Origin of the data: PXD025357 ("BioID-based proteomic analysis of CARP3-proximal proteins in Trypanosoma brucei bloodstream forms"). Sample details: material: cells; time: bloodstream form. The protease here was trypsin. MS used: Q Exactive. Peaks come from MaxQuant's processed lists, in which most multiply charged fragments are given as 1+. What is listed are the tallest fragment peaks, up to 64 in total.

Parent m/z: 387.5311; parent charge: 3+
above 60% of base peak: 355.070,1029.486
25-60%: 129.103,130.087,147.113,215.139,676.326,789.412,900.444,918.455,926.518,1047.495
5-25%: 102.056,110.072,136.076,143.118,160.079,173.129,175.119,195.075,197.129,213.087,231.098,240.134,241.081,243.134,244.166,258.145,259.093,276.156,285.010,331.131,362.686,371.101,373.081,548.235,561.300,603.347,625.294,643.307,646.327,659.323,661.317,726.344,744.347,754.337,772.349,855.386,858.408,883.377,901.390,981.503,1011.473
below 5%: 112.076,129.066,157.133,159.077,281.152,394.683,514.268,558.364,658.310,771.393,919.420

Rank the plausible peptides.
{"IEEIDREEK": 0.99}

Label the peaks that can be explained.
1029.486  y8-H2O
789.412  y6
1047.495  y8
129.103  y1-H2O
215.139  a2
147.113  y1
676.326  y5
900.444  y7-H2O
130.087  y1-NH3
918.455  y7
102.056  immonium E
258.145  y2-H2O
561.300  y4
231.098  EE-CO internal
259.093  EE internal
276.156  y2
243.134  b2
241.081  EE-H2O internal
658.310  y5-H2O
771.393  y6-H2O
281.152  y4^2+

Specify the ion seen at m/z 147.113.
m/z 147.113 represents y1, namely the last residue (K), charge 1+.